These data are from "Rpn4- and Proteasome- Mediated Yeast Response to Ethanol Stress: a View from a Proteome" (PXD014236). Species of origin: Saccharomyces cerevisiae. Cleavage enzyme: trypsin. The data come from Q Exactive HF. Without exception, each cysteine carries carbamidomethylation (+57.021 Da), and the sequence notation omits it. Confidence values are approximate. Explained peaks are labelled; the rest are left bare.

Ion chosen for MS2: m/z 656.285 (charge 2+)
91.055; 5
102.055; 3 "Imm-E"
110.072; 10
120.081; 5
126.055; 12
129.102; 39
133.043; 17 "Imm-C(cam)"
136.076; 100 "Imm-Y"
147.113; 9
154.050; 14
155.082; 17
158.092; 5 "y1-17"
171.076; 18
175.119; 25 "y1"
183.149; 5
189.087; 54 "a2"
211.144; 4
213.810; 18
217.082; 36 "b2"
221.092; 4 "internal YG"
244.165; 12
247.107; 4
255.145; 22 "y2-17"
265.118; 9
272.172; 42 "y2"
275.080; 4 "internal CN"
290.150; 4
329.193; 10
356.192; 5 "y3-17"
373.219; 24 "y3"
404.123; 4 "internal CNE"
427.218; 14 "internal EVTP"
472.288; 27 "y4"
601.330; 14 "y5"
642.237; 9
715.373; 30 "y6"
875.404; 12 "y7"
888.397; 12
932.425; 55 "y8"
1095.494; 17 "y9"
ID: SEYGCNEVTPR (99%)
Modified residues: only the fixed ones
Chemical formula: C53H82N16O21S
Share of listed intensity explained: 70%
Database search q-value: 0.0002
Protein match: 1,3-beta-glucanosyltransferase GAS1 (GAS1, P22146)
Protein positions: 261-271
Species: Saccharomyces cerevisiae
Stretches of unproven order: S1-E2